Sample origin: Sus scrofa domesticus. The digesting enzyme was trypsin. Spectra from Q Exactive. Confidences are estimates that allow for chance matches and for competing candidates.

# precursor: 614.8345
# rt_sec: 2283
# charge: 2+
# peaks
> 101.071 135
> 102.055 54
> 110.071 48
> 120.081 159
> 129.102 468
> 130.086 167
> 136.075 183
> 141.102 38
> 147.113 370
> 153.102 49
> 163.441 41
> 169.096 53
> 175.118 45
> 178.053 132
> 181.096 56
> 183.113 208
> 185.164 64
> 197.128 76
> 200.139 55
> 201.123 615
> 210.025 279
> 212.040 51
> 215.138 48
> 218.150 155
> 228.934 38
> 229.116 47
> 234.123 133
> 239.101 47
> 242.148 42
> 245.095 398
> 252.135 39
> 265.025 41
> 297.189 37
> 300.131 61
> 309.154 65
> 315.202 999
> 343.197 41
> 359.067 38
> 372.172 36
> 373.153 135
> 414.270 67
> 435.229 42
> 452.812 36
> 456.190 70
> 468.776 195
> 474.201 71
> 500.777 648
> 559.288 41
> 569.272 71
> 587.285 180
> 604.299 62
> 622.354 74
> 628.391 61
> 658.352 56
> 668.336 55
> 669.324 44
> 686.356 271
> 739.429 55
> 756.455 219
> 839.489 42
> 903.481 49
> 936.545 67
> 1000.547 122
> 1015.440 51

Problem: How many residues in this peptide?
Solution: 11 residues long.

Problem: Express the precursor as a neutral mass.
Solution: 1227.654 Da, obtained as 2 × (m/z − 1.00728).

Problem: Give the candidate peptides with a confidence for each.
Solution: EVPM[Oxidation]QTLVPAK
Confidence: 99%

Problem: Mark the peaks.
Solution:
Q immonium 101.071
a1 102.055
y1-18 129.102
y1-17 130.086
PA-28 internal 141.102
y1 147.113
PA internal 169.096
VP internal 197.128
y2-18 200.139
a2 201.123
TL internal 215.138
y2 218.150
b2 229.116
PM[Oxidation] internal 245.095
y3-18 297.189
y3 315.202
QTL internal 343.197
PM[Oxidation]Q internal 373.153
y4 414.270
y9-64^2 468.776
PM[Oxidation]QT internal 474.201
y9^2 500.777
PM[Oxidation]QTL internal 587.285
PM[Oxidation]QTLV internal 686.356
y7-17 739.429
y7 756.455
y9-64 936.545
y9 1000.547

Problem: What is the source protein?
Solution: Prosaposin (A0A8D1VTM6), residues 308 to 318; the same sequence is also encoded elsewhere (other genes: 25).

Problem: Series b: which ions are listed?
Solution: b2.